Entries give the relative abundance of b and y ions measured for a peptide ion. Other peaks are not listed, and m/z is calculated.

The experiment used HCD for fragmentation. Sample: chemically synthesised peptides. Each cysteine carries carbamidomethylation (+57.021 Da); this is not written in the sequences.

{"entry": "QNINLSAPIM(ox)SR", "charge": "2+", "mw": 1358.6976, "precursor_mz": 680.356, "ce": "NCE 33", "moz": [175.119, 243.109, 262.151, 356.193, 409.186, 470.236, 559.305, 583.320, 619.323, 690.360, 777.392, 890.476, 1004.519, 1117.603], "height": [100, 60, 8, 22, 9, 12, 9, 9, 60, 42, 91, 33, 59, 12], "assignment": ["y1", "b2", "y2", "b3", "y3", "b4", "y10 2+", "b5", "y5", "y6", "y7", "y8", "y9", "y10"]}

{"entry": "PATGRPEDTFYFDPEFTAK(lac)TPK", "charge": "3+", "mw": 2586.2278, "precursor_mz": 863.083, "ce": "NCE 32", "moz": [147.113, 169.097, 244.166, 270.145, 327.166, 345.213, 412.698, 463.222, 483.267, 536.757, 545.329, 545.793, 616.366, 618.288, 717.414, 749.336, 797.862, 824.390, 862.384, 925.437, 993.525, 1021.960, 1052.991, 1072.506, 1090.578, 1159.552, 1172.542, 1205.605, 1210.076, 1235.569, 1245.595, 1352.673, 1382.638, 1497.664, 1515.737, 1723.760], "height": [14, 19, 40, 9, 6, 23, 8, 30, 16, 27, 10, 77, 23, 21, 44, 33, 2, 24, 5, 14, 25, 2, 3, 100, 85, 5, 1, 28, 1, 28, 1, 14, 14, 18, 3, 1], "assignment": ["y1", "b2", "y2", "b3", "b4", "y3", "b8 2+", "b9 2+", "b5", "b10 2+", "y4", "y9 2+", "y5", "b11 2+", "y6", "b13 2+", "b14 2+", "b8", "b15 2+", "b9", "y8", "b18 2+", "y17 2+", "b10", "y9", "y19 2+", "b20 2+", "y10", "y20 2+", "b11", "y21 2+", "y11", "b12", "b13", "y12", "b15"]}

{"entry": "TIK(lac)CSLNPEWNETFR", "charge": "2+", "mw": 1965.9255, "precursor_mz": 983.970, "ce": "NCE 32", "moz": [175.119, 215.139, 322.187, 415.255, 423.235, 445.226, 493.752, 539.751, 552.278, 575.286, 666.321, 852.400, 889.445, 896.914, 981.442, 986.498, 1078.495, 1115.540, 1192.538, 1305.622, 1392.654, 1792.821], "height": [15, 6, 5, 30, 9, 1, 1, 1, 5, 1, 15, 21, 4, 1, 5, 1, 100, 1, 32, 13, 24, 1], "assignment": ["y1", "b2", "y2", "b3", "y3", "b7 2+", "b8 2+", "y8 2+", "y4", "b4", "y5", "y6", "b7", "b14 2+", "y7", "b8", "y8", "b9", "y9", "y10", "y11", "b14"]}

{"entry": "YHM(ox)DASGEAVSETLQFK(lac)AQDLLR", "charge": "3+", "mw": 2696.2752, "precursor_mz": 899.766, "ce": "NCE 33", "moz": [175.119, 361.134, 401.287, 489.685, 516.314, 644.373, 715.410, 915.526, 978.362, 1062.594, 1077.431, 1190.653], "height": [100, 44, 29, 22, 33, 44, 76, 82, 49, 87, 39, 54], "assignment": ["y1", "b6 2+", "y3", "b9 2+", "y4", "y5", "y6", "y7", "b9", "y8", "b10", "y9"]}

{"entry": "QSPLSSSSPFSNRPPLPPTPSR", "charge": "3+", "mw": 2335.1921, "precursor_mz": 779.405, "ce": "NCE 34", "moz": [175.119, 216.098, 313.151, 327.682, 359.204, 426.235, 481.277, 513.267, 557.304, 559.327, 616.349, 654.357, 659.865, 733.399, 781.926, 825.442, 864.494, 868.958, 890.455, 912.474, 938.981, 955.990, 961.547, 1012.532, 1061.058, 1104.574], "height": [8, 12, 2, 3, 4, 2, 2, 1, 3, 3, 2, 22, 4, 3, 52, 25, 2, 36, 2, 48, 4, 100, 26, 25, 85, 5], "assignment": ["y1", "b2", "b3", "y6 2+", "y3", "b4", "y9 2+", "b5", "y5", "y10 2+", "y11 2+", "y6", "y12 2+", "y13 2+", "y14 2+", "y15 2+", "y8", "y16 2+", "b17 2+", "y17 2+", "b18 2+", "y18 2+", "y9", "y19 2+", "y20 2+", "y21 2+"]}

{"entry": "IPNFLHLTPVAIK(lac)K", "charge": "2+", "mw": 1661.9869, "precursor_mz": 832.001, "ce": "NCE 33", "moz": [147.113, 211.144, 325.187, 347.229, 460.313, 468.769, 472.255, 531.350, 539.835, 566.829, 585.340, 596.377, 602.348, 630.419, 669.911, 722.398, 726.932, 727.471, 775.459, 828.519, 835.482, 936.530, 941.603, 1078.662, 1132.651, 1191.746, 1203.688, 1316.772, 1338.814, 1452.857, 1516.889], "height": [18, 9, 9, 100, 18, 3, 30, 18, 6, 7, 9, 2, 4, 3, 3, 39, 4, 36, 19, 23, 25, 39, 18, 39, 10, 13, 40, 18, 6, 8, 4], "assignment": ["y1", "b2", "b3", "y2", "y3", "b8 2+", "b4", "y4", "y9 2+", "b10 2+", "b5", "y10 2+", "b11 2+", "y5", "y11 2+", "b6", "y12 2+", "y6", "y13 2+", "y7", "b7", "b8", "y8", "y9", "b10", "y10", "b11", "b12", "y11", "y12", "b13"]}

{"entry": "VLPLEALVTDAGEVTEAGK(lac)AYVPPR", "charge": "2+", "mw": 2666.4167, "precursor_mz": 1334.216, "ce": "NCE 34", "moz": [175.119, 213.160, 272.172, 310.213, 369.224, 468.293, 623.376, 631.356, 702.393, 736.460, 835.529, 959.531, 1030.568, 1159.611, 1260.658, 1359.727, 1488.769, 1545.791, 1616.828, 1731.855, 1832.902, 1931.971], "height": [29, 5, 9, 6, 100, 13, 42, 8, 10, 11, 7, 12, 18, 8, 20, 18, 5, 29, 27, 18, 34, 6], "assignment": ["y1", "b2", "y2", "b3", "y3", "y4", "b6", "y5", "y6", "b7", "b8", "y8", "y9", "y10", "y11", "y12", "y13", "y14", "y15", "y16", "y17", "y18"]}

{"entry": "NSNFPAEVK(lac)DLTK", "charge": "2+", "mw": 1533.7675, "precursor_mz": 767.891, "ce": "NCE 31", "moz": [147.113, 202.082, 248.160, 316.125, 361.245, 463.194, 476.271, 488.271, 536.798, 560.246, 587.772, 610.332, 676.388, 760.326, 775.456, 904.499, 975.536, 1059.510, 1072.589, 1219.657, 1333.700, 1420.732], "height": [34, 100, 6, 48, 6, 28, 16, 1, 16, 2, 1, 9, 22, 1, 9, 9, 19, 1, 97, 11, 3, 1], "assignment": ["y1", "b2", "y2", "b3", "y3", "b4", "y4", "y8 2+", "y9 2+", "b5", "b10 2+", "y10 2+", "y5", "b7", "y6", "y7", "y8", "b9", "y9", "y10", "y11", "y12"]}